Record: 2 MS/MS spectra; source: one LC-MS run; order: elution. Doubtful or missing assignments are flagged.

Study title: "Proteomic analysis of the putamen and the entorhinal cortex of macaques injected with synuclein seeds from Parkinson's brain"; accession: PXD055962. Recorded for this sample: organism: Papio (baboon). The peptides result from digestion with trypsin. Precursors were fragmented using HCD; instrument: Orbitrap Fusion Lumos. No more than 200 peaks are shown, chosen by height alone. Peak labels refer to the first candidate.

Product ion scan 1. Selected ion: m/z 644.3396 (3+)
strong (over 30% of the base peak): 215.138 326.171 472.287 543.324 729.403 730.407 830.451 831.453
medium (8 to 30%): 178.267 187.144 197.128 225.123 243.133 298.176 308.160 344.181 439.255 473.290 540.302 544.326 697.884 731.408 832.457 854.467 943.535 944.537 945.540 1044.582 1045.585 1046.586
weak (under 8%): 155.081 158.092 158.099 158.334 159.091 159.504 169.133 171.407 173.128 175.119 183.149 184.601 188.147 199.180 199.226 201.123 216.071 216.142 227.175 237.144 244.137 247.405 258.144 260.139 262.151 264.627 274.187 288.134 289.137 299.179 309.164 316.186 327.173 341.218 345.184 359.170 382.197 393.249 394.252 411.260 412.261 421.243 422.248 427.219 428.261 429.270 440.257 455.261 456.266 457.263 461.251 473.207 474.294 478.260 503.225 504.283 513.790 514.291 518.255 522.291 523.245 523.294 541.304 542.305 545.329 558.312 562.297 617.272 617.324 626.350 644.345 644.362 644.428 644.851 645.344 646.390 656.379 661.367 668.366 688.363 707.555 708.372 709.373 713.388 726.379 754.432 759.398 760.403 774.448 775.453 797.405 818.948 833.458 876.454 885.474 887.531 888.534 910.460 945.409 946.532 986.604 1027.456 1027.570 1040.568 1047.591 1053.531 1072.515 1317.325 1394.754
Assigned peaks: y3 +WQK at 461.25, y4 +T at 562.30, y5 +V at 661.37, y6 +I at 774.45, y7 +L at 887.53, y8 +V at 986.60, b4 at 503.23, b5 +N at 617.27, b8 +AQE at 945.41, y2-NH3 at 258.14, b9-NH3 at 1027.46, immonium W at 159.09, y6 isotope at 775.45, y7 isotope at 888.53
Likeliest peptide: C(+71.04)SLQNAQEVLIVTWQK
Match confidence: 0.35
Observed mass: 1929.997 Da

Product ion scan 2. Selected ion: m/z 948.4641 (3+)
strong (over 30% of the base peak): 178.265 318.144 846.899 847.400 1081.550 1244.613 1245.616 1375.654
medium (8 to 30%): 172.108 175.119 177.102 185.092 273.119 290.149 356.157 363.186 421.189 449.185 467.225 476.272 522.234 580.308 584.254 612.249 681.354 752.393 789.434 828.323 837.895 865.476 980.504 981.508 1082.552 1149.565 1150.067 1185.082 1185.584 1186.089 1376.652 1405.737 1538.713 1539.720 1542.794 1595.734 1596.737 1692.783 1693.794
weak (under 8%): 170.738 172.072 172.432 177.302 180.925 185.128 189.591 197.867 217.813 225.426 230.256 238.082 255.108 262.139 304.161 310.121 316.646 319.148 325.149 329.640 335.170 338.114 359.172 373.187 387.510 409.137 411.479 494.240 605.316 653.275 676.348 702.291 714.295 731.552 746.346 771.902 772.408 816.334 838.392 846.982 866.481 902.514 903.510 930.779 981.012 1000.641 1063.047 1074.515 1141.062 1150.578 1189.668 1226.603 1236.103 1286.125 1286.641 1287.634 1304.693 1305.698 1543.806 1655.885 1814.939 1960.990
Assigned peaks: y2 +DK at 262.14, y3 +T at 363.19, y4 +I at 476.27, y5 +E at 605.32, y6 +A at 676.35, y7 +L at 789.43, y8 +L at 902.51, y11 +SSL at 1189.67, y12 +D at 1304.69, y13 +T at 1405.74, y14 +H at 1542.79, y14++ at 771.90, y15 +L at 1655.89, y18 +FGT at 1960.99, y20++ +C(+71.04)Y at 1149.57, y21++ +A at 1185.08, y23++ +TT at 1286.13, b2 +NG at 172.07, b3 +T at 273.12, y7-NH3 at 772.41, y20-NH3++ at 1141.06, y22-H2O++ at 1226.60, b3-H2O at 255.11, b4-H2O at 356.16, b7-H2O at 702.29, y8 isotope at 903.51, y20++ isotope at 1150.07, y20++ 2nd isotope at 1150.58, y21++ isotope at 1185.58, y21++ 2nd isotope at 1186.09, y12 isotope at 1305.70, y14 isotope at 1543.81
Likeliest peptide: NGTTTAC(+71.04)YFGTLHTDSSLLLAEITDK
Match confidence: 0.70
Observed mass: 2842.370 Da